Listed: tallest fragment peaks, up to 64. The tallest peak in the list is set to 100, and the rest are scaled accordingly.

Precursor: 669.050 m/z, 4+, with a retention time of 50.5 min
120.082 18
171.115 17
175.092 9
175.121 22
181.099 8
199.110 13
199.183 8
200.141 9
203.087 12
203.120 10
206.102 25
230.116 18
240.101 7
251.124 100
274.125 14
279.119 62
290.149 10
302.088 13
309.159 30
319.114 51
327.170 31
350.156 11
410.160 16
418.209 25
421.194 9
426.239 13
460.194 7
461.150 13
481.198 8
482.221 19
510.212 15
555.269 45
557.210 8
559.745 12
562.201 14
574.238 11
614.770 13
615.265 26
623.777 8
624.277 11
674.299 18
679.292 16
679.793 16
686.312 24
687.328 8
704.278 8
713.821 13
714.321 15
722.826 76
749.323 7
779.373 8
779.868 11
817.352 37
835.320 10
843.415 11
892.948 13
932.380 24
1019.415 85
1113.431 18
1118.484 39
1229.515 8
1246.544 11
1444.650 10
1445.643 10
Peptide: GKMFMAATN(deam)YLPTQVSDMMHQDR (65%); alternatively GKMFMAATNYLPTQVSDMMHQDR at M+1 (25%)
Either deamidation, or the instrument picked a heavier isotope.
Source protein: WD repeat domain phosphoinositide-interacting protein 1 (WIPI1, Q5MNZ9)
Annotated peaks (first sequence):
- int MF-28, 251.124
- y8, 1019.415
- y12(2+), 722.826
- int MF, 279.119
- y4, 555.269
- y9, 1118.484
- y6, 817.352
- int PTQ, 327.170
- int PTQ-18, 309.159
- y10-17(2+), 615.265
- y3, 418.209
- y5, 686.312
- y7, 932.380
- y1, 175.121
- y12(3+), 482.221
- y11(2+), 674.299
- immonium F, 120.082
- int TQ, 230.116
- int PT-28, 171.115
- int MFM, 410.160
- y12-18(2+) iso1, 714.321
- y8(2+), 510.212
- int MAA, 274.125
- int PTQV, 426.239
- y12-18(2+), 713.821
- int PT, 199.110
- y10-18(2+), 614.770
- y9(2+), 559.745
- int MA, 203.087
- y10, 1246.544
- y10(2+) iso1, 624.277
- y13(2+) iso1, 779.868
- int FMA, 350.156
- y2, 290.149
- y12 iso1, 1445.643
- y12, 1444.650
- int MA-28, 175.092
- int FMAA, 421.194
- y13(2+), 779.373
- y10(2+), 623.777
- int PT-18, 181.099
- int MFMA, 481.198
- y10-17, 1229.515

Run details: Species: Homo sapiens. The fragments were produced by HCD.